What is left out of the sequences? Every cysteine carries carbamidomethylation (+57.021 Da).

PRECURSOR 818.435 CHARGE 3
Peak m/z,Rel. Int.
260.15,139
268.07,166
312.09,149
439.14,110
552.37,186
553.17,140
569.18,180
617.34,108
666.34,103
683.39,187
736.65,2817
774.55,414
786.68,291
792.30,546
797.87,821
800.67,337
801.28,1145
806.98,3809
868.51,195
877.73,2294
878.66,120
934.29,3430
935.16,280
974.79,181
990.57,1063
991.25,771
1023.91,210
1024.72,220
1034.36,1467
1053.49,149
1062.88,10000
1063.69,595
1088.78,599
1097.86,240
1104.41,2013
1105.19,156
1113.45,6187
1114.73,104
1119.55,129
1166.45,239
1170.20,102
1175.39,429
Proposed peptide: NNTGSLIETYQIFLNKLEDLK [0.99]
Modified residues: none | Monoisotopic mass: 2452.2850 Da | Share of listed intensity explained: 75% | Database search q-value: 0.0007 | Source protein: Phosphoribosylaminoimidazole-succinocarboxamide synthase (purC, A6QFS5) | Residues: 214-234 | Organism: Staphylococcus aureus | Observed mass: 2452.283 Da | Order not shown by the fragments: E8-L14, N15-D19, L20-K21
Ions assigned:
877.73 → y14 2+
934.29 → y15 2+
990.57 → y16 2+
1034.36 → y17 2+
1062.88 → y18 2+
1113.45 → y19 2+
797.87 → b14 2+
1097.86 → b19 2+
736.65 → y19-H2O 3+
1088.78 → b19-H2O 2+
801.28 → a8
1104.41 → y19-H2O 2+ or y19-NH3 2+

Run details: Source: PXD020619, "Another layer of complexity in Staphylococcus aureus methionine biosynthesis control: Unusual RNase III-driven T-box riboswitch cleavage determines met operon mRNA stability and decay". Sample source (organism): Staphylococcus aureus subsp. aureus str. Newman. Conditions of this sample: strain: Newman; material: cells; medium: chemically defined medium without methionine; treatment: methionine addition after methionine deprivation; dose: 10 mM methionine. Cleavage enzyme: trypsin. Fragment tolerance: 0.5 m/z.